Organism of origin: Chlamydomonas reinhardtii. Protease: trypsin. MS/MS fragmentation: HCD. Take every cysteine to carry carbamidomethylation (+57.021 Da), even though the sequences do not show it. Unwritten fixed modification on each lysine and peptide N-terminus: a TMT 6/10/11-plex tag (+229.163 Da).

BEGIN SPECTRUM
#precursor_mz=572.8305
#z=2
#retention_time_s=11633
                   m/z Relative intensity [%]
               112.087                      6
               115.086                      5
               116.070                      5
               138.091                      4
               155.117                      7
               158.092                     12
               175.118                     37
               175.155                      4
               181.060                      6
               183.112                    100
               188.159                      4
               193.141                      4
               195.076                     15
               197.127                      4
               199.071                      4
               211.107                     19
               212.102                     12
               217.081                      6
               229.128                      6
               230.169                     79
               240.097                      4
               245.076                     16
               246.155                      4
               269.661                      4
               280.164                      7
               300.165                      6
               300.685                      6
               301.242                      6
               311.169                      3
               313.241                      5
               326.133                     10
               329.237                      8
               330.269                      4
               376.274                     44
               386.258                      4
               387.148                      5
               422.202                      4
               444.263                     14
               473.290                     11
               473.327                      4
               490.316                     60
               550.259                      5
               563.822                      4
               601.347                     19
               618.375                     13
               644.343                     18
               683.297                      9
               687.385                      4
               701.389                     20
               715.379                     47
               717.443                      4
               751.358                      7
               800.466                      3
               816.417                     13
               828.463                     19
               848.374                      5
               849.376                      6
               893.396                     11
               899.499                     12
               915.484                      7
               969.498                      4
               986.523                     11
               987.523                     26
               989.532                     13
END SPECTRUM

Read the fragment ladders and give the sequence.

The 2+ precursor ion, m/z 572.8305, has neutral mass 1143.646 Da.

y series from the C-terminal end, starting value H2O + H+ (19.018):
y1 175.118: +156.100 = R
y2 246.155: +71.037 = A
y(n) 701.389: +455.234 = a gap that this step does not resolve
y(n) 816.417: +115.028 = D
Gap from the last y ion to MH+: 328.24 = V with the terminal +229.16

b series (read from the N-terminus; start 1.007, a proton):
b1 329.237: +328.230 = V with the terminal +229.16
b2 444.263: +115.026 = D
b4 644.343: +200.080 = a gap consistent with A + E
b5 715.379: +71.036 = A
b6 828.463: +113.084 = L/I
b7 899.499: +71.036 = A
From the end of the b ladder to the whole peptide (MH+, less water): 227.14 = a gap consistent with A + R, or L/I + N, or Q + V

So far the sequence reads VD[200.080 Da]ALAAR, with masses in place of the unread parts. Mass does not tell L from I, so L stands for either.

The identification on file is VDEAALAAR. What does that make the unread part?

200.080: EA, 200.080 by calculation
Calculated mass 1143.645 Da; observed 1143.646 Da.

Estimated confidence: 99%
Fragment matches:
112.09,R-NH3 immonium
158.09,y1-NH3
175.12,y1
229.13,y2-NH3
230.17,cleaved tag
246.16,y2
300.17,y3-NH3
301.24,a1
329.24,b1
387.15,int(DEAA)
444.26,b2
563.82,parent-H2O 2+
644.34,b4
687.39,a5
701.39,y7
715.38,b5
800.47,a6
816.42,y8
828.46,b6
899.50,b7